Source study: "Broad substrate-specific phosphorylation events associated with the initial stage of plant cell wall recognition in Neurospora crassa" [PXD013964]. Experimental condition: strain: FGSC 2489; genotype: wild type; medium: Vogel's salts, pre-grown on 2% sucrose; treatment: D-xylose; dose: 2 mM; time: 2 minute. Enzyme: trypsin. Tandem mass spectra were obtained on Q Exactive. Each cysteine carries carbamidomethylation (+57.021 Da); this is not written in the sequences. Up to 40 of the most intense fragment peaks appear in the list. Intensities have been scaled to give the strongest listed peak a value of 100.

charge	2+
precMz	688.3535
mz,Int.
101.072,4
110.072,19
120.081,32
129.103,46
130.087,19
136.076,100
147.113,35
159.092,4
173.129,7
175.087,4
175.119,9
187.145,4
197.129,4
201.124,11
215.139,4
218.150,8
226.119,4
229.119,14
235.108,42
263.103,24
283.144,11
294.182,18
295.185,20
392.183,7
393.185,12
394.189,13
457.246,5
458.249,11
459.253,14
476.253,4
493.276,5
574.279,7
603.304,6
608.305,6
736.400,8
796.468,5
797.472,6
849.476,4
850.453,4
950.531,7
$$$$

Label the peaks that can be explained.
147.113	y1 +K
218.150	y2 +A
493.276	y4 +QF
608.305	y5 +D
736.400	y6 +K
849.476	y7 +L
950.531	y8 +T
263.103	b2 +DF
129.103	y1-H2O
130.087	y1-NH3
201.124	y2-NH3
476.253	y4-NH3
235.108	a2
187.145	int. TL-CO
197.129	int. TL-H2O
215.139	int. TL
101.072	imm. Q
120.081	imm. F
136.076	imm. Y

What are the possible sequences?
* DFYTLKDQFAK (90%)

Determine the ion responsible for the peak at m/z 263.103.
The peak at m/z 263.103 belongs to b2, i.e. the first 2 residues (DF), charge 1+.

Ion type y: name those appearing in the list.
y1, y2, y4, y5, y6, y7 and y8.

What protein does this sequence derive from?
1,3-beta-glucanosyltransferase (NCU06781, Q1K8Y9), residues 322 to 332.